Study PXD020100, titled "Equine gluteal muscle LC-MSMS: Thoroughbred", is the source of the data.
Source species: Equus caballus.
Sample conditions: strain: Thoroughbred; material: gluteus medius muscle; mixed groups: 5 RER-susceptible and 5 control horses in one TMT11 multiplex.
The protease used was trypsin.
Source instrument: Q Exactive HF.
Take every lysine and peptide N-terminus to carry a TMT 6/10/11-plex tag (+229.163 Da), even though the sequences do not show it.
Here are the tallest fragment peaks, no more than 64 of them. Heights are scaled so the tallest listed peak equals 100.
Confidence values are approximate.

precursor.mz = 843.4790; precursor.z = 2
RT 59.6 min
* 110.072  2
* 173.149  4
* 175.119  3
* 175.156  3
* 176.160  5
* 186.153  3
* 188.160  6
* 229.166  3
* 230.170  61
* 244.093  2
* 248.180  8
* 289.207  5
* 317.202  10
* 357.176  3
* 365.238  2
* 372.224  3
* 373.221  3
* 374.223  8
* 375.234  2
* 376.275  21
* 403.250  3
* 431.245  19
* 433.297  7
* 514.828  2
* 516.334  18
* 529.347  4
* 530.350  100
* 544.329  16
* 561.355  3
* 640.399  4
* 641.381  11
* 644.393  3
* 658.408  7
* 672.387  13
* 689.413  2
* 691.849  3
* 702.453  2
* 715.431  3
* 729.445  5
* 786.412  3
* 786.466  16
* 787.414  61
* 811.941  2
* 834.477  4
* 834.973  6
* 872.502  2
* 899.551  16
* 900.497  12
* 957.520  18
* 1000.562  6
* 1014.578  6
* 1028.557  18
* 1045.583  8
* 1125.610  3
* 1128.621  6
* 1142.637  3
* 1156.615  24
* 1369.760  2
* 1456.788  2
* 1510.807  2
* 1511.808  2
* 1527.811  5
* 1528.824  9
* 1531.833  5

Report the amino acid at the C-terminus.
Residue: lysine (K).

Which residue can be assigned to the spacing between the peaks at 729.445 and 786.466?
A gap of 57.021 fits glycine (G), residue mass 57.021.

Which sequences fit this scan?
SGGIQDLGAQPGK - 99%

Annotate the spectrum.
376.275: y1, 433.297: y2, 530.350: y3, 658.408: y4, 729.445: y5, 786.466: y6, 899.551: y7, 1014.578: y8, 1142.637: y9, 1369.760: y12, 317.202: b1, 374.223: b2, 431.245: b3, 544.329: b4, 672.387: b5, 787.414: b6, 900.497: b7, 957.520: b8, 1028.557: b9, 1156.615: b10, 640.399: y4-H2O, 641.381: y4-NH3, 1125.610: y9-NH3, 289.207: a1, 403.250: a3, 516.334: a4, 644.393: a5, 872.502: a7, 1000.562: a9, 1128.621: a10, 834.477: precursor-H2O++, 834.973: precursor-NH3++, 244.093: internal-QD, 357.176: internal-IQD, 230.170: whole tag

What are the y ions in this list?
y1, y2, y3, y4, y5, y6, y7, y8, y9 and y12.

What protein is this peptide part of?
Immunoglobulin-like and fibronectin type III domain-containing protein 1 (A0A3Q2HDI2), residues 1688 to 1700; it is shared, with other genes numbering 1.

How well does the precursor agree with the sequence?
The calculated m/z equals 843.4830; accordingly, the error equals -4.7 ppm.

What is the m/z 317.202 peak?
That's b1 at m/z 317.202, in other words the first residue (S), charge 1+.